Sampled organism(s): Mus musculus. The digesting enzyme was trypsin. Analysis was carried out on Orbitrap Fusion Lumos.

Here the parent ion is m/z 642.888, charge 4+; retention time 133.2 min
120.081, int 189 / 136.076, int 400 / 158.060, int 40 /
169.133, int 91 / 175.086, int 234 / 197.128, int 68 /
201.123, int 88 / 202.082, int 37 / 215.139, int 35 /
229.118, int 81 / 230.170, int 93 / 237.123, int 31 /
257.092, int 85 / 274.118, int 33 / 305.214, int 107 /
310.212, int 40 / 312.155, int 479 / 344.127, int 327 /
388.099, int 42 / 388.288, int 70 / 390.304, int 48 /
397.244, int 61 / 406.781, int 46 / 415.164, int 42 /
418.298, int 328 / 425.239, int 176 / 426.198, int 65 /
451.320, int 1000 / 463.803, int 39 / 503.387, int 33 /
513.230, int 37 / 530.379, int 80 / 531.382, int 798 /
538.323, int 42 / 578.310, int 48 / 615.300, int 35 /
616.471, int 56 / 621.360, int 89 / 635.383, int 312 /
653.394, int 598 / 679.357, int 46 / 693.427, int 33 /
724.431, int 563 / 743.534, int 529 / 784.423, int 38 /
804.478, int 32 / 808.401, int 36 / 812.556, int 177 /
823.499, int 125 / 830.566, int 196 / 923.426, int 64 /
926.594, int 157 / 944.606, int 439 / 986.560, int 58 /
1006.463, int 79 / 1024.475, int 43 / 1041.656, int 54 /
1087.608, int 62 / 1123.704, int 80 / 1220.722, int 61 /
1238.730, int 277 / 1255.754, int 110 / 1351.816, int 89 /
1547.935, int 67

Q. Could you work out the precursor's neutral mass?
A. By the relation M = (m/z − 1.00728) × 4, M is 2567.523 Da.

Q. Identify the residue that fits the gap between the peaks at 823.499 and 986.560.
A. A residue mass of 163.063, that of tyrosine (Y), matches the observed gap of 163.061.

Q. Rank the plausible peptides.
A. [+304.2071]-LLIVSNPVDILTYVAW[+15.9949]K[+304.2071] [very likely, 90%]

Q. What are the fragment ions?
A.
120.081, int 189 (unassigned) / 136.076, int 400 (immonium Y) / 158.060, int 40 (unassigned) /
169.133, int 91 (PV-28 internal) / 175.086, int 234 (unassigned) / 197.128, int 68 (PV internal) /
201.123, int 88 (DI-28 internal) / 202.082, int 37 (SN internal) / 215.139, int 35 (LT internal) /
229.118, int 81 (DI internal) / 230.170, int 93 (unassigned) / 237.123, int 31 (unassigned) /
257.092, int 85 (unassigned) / 274.118, int 33 (AW[+15.9949] internal) / 305.214, int 107 (cleaved tag) /
310.212, int 40 (unassigned) / 312.155, int 479 (PVD internal) / 344.127, int 327 (unassigned) /
388.099, int 42 (unassigned) / 388.288, int 70 (unassigned) / 390.304, int 48 (a1) /
397.244, int 61 (unassigned) / 406.781, int 46 (unassigned) / 415.164, int 42 (unassigned) /
418.298, int 328 (b1) / 425.239, int 176 (PVDI internal) / 426.198, int 65 (NPVD internal) /
451.320, int 1000 (y1) / 463.803, int 39 (unassigned) / 503.387, int 33 (a2) /
513.230, int 37 (unassigned) / 530.379, int 80 (unassigned) / 531.382, int 798 (b2) /
538.323, int 42 (PVDIL internal) / 578.310, int 48 (unassigned) / 615.300, int 35 (unassigned) /
616.471, int 56 (a3) / 621.360, int 89 (unassigned) / 635.383, int 312 (y2-18) /
653.394, int 598 (y2) / 679.357, int 46 (unassigned) / 693.427, int 33 (unassigned) /
724.431, int 563 (y3) / 743.534, int 529 (b4) / 784.423, int 38 (unassigned) /
804.478, int 32 (unassigned) / 808.401, int 36 (unassigned) / 812.556, int 177 (b5-18) /
823.499, int 125 (y4) / 830.566, int 196 (b5) / 923.426, int 64 (unassigned) /
926.594, int 157 (b6-18) / 944.606, int 439 (b6) / 986.560, int 58 (y5) /
1006.463, int 79 (unassigned) / 1024.475, int 43 (unassigned) / 1041.656, int 54 (b7) /
1087.608, int 62 (y6) / 1123.704, int 80 (b8-17) / 1220.722, int 61 (unassigned) /
1238.730, int 277 (b9-17) / 1255.754, int 110 (b9) / 1351.816, int 89 (b10-17) /
1547.935, int 67 (unassigned)